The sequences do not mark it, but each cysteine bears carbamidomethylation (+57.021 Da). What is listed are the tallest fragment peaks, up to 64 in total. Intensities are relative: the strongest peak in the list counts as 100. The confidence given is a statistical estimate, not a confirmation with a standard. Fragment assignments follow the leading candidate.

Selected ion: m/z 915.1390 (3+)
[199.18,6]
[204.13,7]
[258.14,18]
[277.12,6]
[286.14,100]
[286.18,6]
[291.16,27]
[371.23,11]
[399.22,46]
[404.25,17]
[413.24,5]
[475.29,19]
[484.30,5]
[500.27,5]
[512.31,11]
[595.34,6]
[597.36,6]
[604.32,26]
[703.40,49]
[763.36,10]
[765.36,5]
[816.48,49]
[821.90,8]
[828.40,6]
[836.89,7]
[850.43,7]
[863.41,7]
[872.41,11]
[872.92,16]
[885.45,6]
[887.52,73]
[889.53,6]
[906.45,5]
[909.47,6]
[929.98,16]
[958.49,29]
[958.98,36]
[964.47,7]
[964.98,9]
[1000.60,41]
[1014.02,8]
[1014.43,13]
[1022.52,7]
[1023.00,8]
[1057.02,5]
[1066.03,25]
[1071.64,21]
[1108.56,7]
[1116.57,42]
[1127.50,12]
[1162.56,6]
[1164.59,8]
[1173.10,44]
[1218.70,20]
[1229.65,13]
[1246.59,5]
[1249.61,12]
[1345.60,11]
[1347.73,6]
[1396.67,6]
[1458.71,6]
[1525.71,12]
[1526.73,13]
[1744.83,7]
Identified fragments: none made
Possible identities: no reliable match
Neutral mass: 2742.395 Da

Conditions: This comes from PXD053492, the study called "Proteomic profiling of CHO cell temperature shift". Sample from Cricetulus griseus. Sample details: strain: CHO-K1 (monoclonal antibody producing); material: cells; medium: SFM-II; treatment: temperature shift to 31 °C. The sample was digested using trypsin. Fragmentation: HCD; instrument: Orbitrap Eclipse.